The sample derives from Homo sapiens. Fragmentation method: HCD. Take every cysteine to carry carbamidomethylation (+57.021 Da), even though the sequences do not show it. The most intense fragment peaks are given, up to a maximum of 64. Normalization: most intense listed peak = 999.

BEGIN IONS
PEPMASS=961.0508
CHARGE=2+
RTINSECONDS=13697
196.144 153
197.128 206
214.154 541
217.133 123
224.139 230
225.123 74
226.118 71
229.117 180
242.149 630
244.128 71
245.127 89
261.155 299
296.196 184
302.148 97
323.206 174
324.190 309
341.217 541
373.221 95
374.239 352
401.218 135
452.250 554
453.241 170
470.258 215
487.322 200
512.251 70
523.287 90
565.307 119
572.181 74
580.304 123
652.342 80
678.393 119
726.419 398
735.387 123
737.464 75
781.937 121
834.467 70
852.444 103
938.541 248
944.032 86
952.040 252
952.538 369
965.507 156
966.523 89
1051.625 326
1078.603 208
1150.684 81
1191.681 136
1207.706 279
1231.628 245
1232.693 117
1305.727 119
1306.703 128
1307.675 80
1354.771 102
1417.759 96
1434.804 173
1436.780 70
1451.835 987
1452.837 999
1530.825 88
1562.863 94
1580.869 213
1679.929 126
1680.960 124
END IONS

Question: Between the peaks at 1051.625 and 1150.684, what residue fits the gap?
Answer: Delta = 99.059; match: valine (V) (residue mass 99.068).

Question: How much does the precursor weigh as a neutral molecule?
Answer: 1920.087 Da. Working: subtract the proton mass 1.00728 from the m/z, then multiply by 2.

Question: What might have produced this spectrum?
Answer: QLVEPFGVISNHLILNK, probability 0.99

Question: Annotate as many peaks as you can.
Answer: [(214.154, "a2"), (217.133, "int(PF-CO)"), (224.139, "b2-H2O"), (225.123, "b2-NH3"), (229.117, "int(VE)"), (242.149, "b2"), (244.128, "y2-NH3"), (245.127, "int(PF)"), (261.155, "y2"), (302.148, "int(PFG)"), (323.206, "b3-H2O"), (324.190, "b3-NH3"), (341.217, "b3"), (374.239, "y3"), (401.218, "int(PFGV)"), (452.250, "b4-H2O"), (470.258, "b4"), (487.322, "y4"), (652.342, "b12-H2O^2"), (726.419, "y13^2"), (737.464, "y6"), (781.937, "y14-H2O^2"), (834.467, "y7-NH3"), (938.541, "y8"), (952.040, "parent-H2O^2"), (952.538, "parent-NH3^2"), (966.523, "b9-NH3"), (1051.625, "y9"), (1150.684, "y10"), (1207.706, "y11"), (1354.771, "y12"), (1417.759, "b13-NH3"), (1434.804, "y13-NH3"), (1451.835, "y13"), (1452.837, "y13 iso1"), (1530.825, "b14-NH3"), (1562.863, "y14-H2O"), (1580.869, "y14"), (1679.929, "y15")]

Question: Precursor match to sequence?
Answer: We calculate m/z 961.0489, so the error is +2.0 ppm.

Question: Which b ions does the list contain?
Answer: b2, b3 and b4.

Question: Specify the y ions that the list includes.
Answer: y2, y3, y4, y6, y8, y9, y10, y11, y12, y13, y14 and y15.